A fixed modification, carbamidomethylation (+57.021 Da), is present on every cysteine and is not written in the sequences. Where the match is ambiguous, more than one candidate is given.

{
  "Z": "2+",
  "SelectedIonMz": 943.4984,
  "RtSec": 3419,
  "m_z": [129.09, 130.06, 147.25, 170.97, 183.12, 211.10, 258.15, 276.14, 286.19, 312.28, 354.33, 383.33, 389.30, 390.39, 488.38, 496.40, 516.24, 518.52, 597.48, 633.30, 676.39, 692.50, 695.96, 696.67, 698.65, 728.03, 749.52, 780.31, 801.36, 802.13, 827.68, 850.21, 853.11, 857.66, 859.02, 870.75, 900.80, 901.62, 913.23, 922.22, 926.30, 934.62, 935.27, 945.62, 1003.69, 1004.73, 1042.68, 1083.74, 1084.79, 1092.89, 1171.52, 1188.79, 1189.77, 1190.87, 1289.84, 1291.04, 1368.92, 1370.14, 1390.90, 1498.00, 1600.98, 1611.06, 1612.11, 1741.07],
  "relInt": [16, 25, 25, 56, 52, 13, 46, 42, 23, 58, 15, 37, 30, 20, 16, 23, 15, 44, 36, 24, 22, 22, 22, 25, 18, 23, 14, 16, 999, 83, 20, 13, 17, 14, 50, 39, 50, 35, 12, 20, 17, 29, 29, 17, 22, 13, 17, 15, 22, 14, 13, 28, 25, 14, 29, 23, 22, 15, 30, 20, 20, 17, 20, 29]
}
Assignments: y1 +K at 147.25, y3 +IE at 389.30, y4 +E at 518.52, y8 at 1003.69, y10 +GQ at 1188.79, y11 +T at 1289.84, y12 +T at 1390.90, y12^2 at 695.96, y14^2 +PI at 801.36, b3 +GLD at 286.19, b4 +P at 383.33, b5 +I at 496.40, b6 +T at 597.48, b13 at 1368.92, b15 +EI at 1611.06, prec-H2O^2 at 934.62, y8 M+1 at 1004.73, y10 M+1 at 1189.77, b15 M+1 at 1612.11
Candidate sequences:
* GLDPITTGQLTRDEIEK (confidence 99%)
Modified residues: none; Molecular formula: C80H136N22O30; Calculated monoisotopic mass: 1884.9793 Da; Error: +1.6 ppm; Intensity explained: 56%; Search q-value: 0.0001; Neutral mass: 1884.982 Da

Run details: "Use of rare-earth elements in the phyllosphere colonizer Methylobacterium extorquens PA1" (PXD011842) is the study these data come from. The sample was prepared from Methylorubrum extorquens PA1. Experimental condition: strain: PA1; material: bacterial cells. Peptides were produced with trypsin as the protease. MS instrument: Orbitrap Fusion | fragmentation: HCD. Fragments were measured at unit resolution, so match them within 0.5 m/z.